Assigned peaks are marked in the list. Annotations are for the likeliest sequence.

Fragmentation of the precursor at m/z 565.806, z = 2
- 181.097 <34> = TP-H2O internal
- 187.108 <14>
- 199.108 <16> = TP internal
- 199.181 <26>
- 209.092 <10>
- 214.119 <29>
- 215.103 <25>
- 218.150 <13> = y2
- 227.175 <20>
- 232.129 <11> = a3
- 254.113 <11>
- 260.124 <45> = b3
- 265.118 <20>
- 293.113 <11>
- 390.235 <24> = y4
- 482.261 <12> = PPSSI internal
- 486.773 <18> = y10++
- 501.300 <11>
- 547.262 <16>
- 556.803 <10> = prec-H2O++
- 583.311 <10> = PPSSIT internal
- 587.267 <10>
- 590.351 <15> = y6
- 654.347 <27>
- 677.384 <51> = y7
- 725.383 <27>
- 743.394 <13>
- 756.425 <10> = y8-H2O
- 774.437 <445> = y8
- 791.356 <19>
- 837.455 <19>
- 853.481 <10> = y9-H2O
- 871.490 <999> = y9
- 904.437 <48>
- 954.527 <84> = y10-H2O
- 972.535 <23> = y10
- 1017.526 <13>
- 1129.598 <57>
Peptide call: SATPPSSITAAK
Confidence: 99%
Modified residues: none | Monoisotopic mass: 1129.5979 Da | Intensity explained: 81% | Cleavages seen: 7 of 11 | Source protein: Coronin-like protein (CRN1, Q06440) | Position in protein: 573-584 | Species: Saccharomyces cerevisiae | Residues the ladder does not order: S1-A2, S7-I8, T9-A10, A11-K12

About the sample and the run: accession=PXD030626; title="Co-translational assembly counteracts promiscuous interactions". Species sampled: Saccharomyces cerevisiae. Conditions of this sample: material: affinity pull-down eluate. Proteins were proteolysed with trypsin. Tandem mass spectra were obtained on Orbitrap Fusion Lumos. These are deconvoluted peaks, so an ion of higher charge, the precursor included, can appear at its 1+ m/z.